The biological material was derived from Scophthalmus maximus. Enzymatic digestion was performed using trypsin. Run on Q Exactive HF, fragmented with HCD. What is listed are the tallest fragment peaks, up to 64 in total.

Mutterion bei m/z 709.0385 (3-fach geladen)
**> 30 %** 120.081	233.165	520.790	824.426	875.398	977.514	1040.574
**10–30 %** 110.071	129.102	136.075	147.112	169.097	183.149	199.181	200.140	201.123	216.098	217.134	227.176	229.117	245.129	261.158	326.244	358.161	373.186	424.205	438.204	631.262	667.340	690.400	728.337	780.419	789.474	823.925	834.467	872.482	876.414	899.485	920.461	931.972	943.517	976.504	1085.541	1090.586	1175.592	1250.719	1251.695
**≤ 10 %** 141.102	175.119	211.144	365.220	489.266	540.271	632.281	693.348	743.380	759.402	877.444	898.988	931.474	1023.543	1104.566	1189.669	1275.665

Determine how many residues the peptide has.
18 residues.

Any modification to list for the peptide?
Yes, as follows: carbamidomethylation on C5.

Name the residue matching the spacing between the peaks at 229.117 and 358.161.
gap=129.044; residue=glutamate (E); residue mass=129.043

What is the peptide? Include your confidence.
VEELC[Carbamidomethyl]PFPLPALQQELNK
Conf.: 0.99

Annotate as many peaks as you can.
imm. F: 120.081
y1-H2O: 129.102
PA-CO internal: 141.102
y1: 147.112
PA internal: 169.097
PL-CO internal: 183.149
a2: 201.123
PL internal: 211.144
PF-CO internal: 217.134
b2: 229.117
PF internal: 245.129
y2: 261.158
b3: 358.161
y9^2+: 520.790
PALQQE internal: 667.340
y12-H2O^2+: 690.400
b6: 728.337
y6: 759.402
y7: 872.482
b7: 875.398
y8: 943.517
y9-NH3: 1023.543
y9: 1040.574
b9: 1085.541
y11: 1250.719

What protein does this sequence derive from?
2-oxoadipate dehydrogenase complex component E1 (SMAX5B_009914, A0A2U9BWW6), residues 839 to 856 (shared; other genes: 2).